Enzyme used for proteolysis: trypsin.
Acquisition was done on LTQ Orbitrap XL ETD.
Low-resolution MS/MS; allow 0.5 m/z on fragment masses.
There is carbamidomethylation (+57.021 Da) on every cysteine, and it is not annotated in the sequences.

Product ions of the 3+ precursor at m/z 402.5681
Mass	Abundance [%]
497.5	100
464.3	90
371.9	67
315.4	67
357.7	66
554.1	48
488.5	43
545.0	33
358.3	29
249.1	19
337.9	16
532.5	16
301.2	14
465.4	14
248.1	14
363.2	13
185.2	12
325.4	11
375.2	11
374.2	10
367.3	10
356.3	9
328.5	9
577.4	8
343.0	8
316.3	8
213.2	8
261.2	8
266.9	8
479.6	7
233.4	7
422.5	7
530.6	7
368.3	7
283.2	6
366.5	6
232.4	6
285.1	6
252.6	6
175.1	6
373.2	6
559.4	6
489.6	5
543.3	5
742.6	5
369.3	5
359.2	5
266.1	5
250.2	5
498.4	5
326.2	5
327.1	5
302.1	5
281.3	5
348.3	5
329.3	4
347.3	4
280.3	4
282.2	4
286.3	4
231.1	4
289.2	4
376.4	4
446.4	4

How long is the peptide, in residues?
10 residues long.

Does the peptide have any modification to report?
No reportable modification.

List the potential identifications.
VIRYPLTTDK, 0.98

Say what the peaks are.
185.2: a2 or b3^2 | 213.2: b2 | 289.2: y5^2 | 315.4: b5^2 | 337.9: y6^2 | 363.2: y3 | 371.9: b6^2 | 464.3: y4 | 465.4: y4 isotope | 497.5: y8^2 | 532.5: b4 | 554.1: y9^2 | 577.4: y5 | 742.6: b6

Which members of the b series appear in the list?
b2, b4, b5 and b6.

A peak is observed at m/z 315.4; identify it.
The peak at m/z 315.4 is the ion b5^2, which here means the first 5 residues (VIRYP), charge 2+.